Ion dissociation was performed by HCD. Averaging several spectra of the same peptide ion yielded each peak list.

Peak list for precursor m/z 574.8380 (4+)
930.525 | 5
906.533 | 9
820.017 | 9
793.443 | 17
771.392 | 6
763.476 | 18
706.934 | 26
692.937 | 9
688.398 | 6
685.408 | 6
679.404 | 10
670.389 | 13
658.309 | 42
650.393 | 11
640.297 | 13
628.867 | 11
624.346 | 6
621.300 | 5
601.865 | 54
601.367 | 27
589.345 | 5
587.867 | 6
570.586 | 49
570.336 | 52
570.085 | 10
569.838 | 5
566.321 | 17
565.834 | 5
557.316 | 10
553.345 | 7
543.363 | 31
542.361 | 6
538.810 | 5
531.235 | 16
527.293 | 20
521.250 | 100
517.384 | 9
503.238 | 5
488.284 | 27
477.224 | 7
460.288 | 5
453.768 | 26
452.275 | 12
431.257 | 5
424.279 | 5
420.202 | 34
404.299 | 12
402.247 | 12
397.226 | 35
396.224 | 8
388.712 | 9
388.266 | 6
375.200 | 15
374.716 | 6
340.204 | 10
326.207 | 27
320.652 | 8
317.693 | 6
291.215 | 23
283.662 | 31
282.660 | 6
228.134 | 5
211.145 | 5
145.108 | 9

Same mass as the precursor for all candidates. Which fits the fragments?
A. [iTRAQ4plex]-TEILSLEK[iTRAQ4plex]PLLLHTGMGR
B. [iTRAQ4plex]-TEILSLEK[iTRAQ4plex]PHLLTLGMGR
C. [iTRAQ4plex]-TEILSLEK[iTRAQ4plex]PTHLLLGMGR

The answer is [iTRAQ4plex]-TEILSLEK[iTRAQ4plex]PLLLHTGMGR, option A. Totals of matched b and y ions: 14 for A, 8 for B and 8 for C.

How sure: 99%
Marked peaks: 420.202 y4; 521.250 y5; 658.309 y6; 771.392 y7; 375.200 b2; 488.284 b3; 601.367 b4; 688.398 b5; 930.525 b7; 601.865 b8++; 650.393 b9++; 706.934 b10++; 763.476 b11++; 820.017 b12++; 503.238 y5-H2O; 640.297 y6-H2O; 320.652 y6-H2O++; 538.810 y10-H2O++; 670.389 b5-H2O; 460.288 a3; 570.336 precursor-H2O++++; 570.586 precursor-NH3++++; 211.145 internal-PL; 402.247 internal-EK[iTRAQ4plex]; 145.108 tag ion